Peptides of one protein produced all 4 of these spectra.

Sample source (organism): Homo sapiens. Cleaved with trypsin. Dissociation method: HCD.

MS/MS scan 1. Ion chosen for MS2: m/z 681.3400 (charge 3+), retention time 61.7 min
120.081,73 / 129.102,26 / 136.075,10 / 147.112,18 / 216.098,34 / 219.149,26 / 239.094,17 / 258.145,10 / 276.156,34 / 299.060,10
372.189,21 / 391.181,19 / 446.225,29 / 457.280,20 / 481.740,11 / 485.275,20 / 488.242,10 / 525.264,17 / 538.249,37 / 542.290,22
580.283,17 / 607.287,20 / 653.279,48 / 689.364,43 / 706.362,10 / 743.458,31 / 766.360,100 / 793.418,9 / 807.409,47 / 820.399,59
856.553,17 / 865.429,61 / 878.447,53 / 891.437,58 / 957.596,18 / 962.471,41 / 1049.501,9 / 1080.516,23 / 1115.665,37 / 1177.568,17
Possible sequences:
  KGQEVFMAASQVLDFDEK 90%
Identified fragments:
120.081,73 immonium F / 129.102,26 y1-H2O / 136.075,10 none / 147.112,18 y1 / 216.098,34 internal-SQ / 219.149,26 none / 239.094,17 none / 258.145,10 y2-H2O / 276.156,34 y2 / 299.060,10 none
372.189,21 none / 391.181,19 y3 / 446.225,29 b8^2 / 457.280,20 none / 481.740,11 b9^2 / 485.275,20 none / 488.242,10 y8-H2O^2 / 525.264,17 b10^2 / 538.249,37 y4 / 542.290,22 b5
580.283,17 b11-H2O^2 / 607.287,20 none / 653.279,48 y5 / 689.364,43 b6 / 706.362,10 none / 743.458,31 none / 766.360,100 y6 / 793.418,9 none / 807.409,47 none / 820.399,59 b7
856.553,17 none / 865.429,61 y7 / 878.447,53 none / 891.437,58 b8 / 957.596,18 none / 962.471,41 b9 / 1049.501,9 b10 / 1080.516,23 y9 / 1115.665,37 none / 1177.568,17 b11

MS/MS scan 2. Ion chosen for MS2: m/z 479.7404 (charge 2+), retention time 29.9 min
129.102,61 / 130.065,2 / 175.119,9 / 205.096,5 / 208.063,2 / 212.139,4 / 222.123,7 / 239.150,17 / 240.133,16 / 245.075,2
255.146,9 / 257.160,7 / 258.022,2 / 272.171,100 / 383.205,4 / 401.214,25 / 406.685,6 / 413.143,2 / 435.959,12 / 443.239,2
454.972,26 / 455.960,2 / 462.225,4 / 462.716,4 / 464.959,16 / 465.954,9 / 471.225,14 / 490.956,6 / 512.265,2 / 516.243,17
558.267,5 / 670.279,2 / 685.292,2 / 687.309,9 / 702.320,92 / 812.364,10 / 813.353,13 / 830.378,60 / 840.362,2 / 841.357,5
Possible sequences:
  KQWDEPR 99%
Identified fragments:
129.102,61 none / 130.065,2 none / 175.119,9 y1 / 205.096,5 none / 208.063,2 none / 212.139,4 none / 222.123,7 none / 239.150,17 b2-H2O / 240.133,16 b2-NH3 / 245.075,2 internal-DE
255.146,9 y2-NH3 / 257.160,7 b2 / 258.022,2 none / 272.171,100 y2 / 383.205,4 y3-H2O / 401.214,25 y3 / 406.685,6 y6-H2O^2 / 413.143,2 none / 435.959,12 none / 443.239,2 b3
454.972,26 none / 455.960,2 none / 462.225,4 none / 462.716,4 none / 464.959,16 none / 465.954,9 none / 471.225,14 precursor-NH3^2 / 490.956,6 none / 512.265,2 none / 516.243,17 y4
558.267,5 b4 / 670.279,2 b5-NH3 / 685.292,2 y5-NH3 / 687.309,9 b5 / 702.320,92 y5 / 812.364,10 y6-H2O / 813.353,13 y6-NH3 / 830.378,60 y6 / 840.362,2 none / 841.357,5 none

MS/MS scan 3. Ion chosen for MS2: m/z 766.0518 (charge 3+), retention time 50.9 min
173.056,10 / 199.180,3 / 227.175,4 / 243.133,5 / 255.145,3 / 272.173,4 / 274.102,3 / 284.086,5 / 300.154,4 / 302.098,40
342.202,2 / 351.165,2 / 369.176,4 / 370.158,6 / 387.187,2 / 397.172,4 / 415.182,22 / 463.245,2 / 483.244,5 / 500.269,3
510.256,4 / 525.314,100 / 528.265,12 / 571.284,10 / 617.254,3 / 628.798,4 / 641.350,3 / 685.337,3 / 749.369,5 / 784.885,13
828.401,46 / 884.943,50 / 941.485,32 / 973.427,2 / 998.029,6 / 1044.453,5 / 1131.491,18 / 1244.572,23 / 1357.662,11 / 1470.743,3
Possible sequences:
  DGELLLSAQLDSEERDPGVPR 99%
Identified fragments:
173.056,10 b2 / 199.180,3 internal-LL-CO / 227.175,4 internal-LL / 243.133,5 internal-EL / 255.145,3 y2-NH3 / 272.173,4 y2 / 274.102,3 a3 / 284.086,5 b3-H2O / 300.154,4 internal-GEL / 302.098,40 b3
342.202,2 none / 351.165,2 none / 369.176,4 internal-DPGV / 370.158,6 none / 387.187,2 a4 / 397.172,4 b4-H2O / 415.182,22 b4 / 463.245,2 y8^2 / 483.244,5 none / 500.269,3 a5
510.256,4 b5-H2O / 525.314,100 y5 / 528.265,12 b5 / 571.284,10 y10^2 / 617.254,3 none / 628.798,4 y11^2 / 641.350,3 b6 / 685.337,3 y12^2 / 749.369,5 y13^2 / 784.885,13 y14^2
828.401,46 y15^2 / 884.943,50 y16^2 / 941.485,32 y17^2 / 973.427,2 none / 998.029,6 y18^2 / 1044.453,5 none / 1131.491,18 none / 1244.572,23 none / 1357.662,11 none / 1470.743,3 none

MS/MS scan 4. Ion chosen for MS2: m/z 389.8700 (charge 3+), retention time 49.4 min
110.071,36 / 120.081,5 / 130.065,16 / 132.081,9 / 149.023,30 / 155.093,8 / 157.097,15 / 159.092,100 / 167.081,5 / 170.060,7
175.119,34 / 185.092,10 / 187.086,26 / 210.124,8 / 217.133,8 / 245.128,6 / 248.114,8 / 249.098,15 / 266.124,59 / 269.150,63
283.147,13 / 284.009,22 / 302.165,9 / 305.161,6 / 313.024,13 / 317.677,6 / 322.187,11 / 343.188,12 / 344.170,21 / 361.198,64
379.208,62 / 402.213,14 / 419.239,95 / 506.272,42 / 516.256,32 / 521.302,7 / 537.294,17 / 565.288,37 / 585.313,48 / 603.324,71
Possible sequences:
  HQLWPSPFR 90%
Identified fragments:
110.071,36 immonium H / 120.081,5 immonium F / 130.065,16 none / 132.081,9 none / 149.023,30 none / 155.093,8 none / 157.097,15 internal-PS-CO / 159.092,100 immonium W / 167.081,5 internal-PS-H2O / 170.060,7 none
175.119,34 y1 / 185.092,10 internal-PS / 187.086,26 none / 210.124,8 y3^2 / 217.133,8 none / 245.128,6 y4-NH3^2 / 248.114,8 b2-H2O / 249.098,15 b2-NH3 / 266.124,59 b2 / 269.150,63 none
283.147,13 b4^2 / 284.009,22 none / 302.165,9 y5^2 / 305.161,6 y2-NH3 / 313.024,13 none / 317.677,6 none / 322.187,11 y2 / 343.188,12 none / 344.170,21 none / 361.198,64 b3-H2O
379.208,62 b3 / 402.213,14 y3-NH3 / 419.239,95 y3 / 506.272,42 y4 / 516.256,32 none / 521.302,7 none / 537.294,17 a4 / 565.288,37 b4 / 585.313,48 y5-H2O / 603.324,71 y5

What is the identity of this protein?
Growth/differentiation factor 10 (GDF10, P55107).

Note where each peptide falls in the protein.
DGELLLSAQLDSEERDPGVPR (216-236), HQLWPSPFR (321-329), KGQEVFMAASQVLDFDEK (343-360), KQWDEPR (368-374).

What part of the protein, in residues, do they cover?
12% of the protein: 55 of 478 residues.